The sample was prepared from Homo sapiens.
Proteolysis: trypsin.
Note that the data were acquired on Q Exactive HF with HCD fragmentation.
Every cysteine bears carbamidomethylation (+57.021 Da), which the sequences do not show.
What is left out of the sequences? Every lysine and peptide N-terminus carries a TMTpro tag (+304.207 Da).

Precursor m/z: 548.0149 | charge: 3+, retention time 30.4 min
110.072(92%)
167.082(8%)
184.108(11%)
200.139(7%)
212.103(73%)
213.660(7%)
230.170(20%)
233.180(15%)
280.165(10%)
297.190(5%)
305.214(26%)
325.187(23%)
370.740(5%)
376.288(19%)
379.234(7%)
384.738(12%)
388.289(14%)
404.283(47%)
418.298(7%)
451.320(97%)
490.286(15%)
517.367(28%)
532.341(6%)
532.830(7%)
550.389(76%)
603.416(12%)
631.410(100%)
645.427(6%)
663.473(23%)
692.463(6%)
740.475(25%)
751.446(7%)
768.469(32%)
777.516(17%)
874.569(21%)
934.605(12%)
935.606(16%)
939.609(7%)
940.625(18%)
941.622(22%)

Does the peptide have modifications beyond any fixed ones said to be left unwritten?
Nope.

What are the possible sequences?
VLNHPNIVK
Assignment confidence: firm, 99%

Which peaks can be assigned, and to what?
{"110.07": "imm. H", "184.11": "int PN-28", "212.10": "int PN", "305.21": "intact tag", "325.19": "int PNI", "376.29": "a1", "384.74": "b4^2", "404.28": "b1", "451.32": "y1", "490.29": "b6^2", "517.37": "b2", "550.39": "y2", "603.42": "a3", "631.41": "b3", "663.47": "y3", "740.48": "a4", "751.45": "b4-17", "768.47": "b4", "777.52": "y4", "874.57": "y5"}

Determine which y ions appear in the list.
y1, y2, y3, y4 and y5.

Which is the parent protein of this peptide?
Serine/threonine-protein kinase MARK2 (MARK2, Q7KZI7), residues 106 to 114.

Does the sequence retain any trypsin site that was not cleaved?
Zero.

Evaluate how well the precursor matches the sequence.
Against the calculated m/z of 548.0147, the error is +0.3 ppm.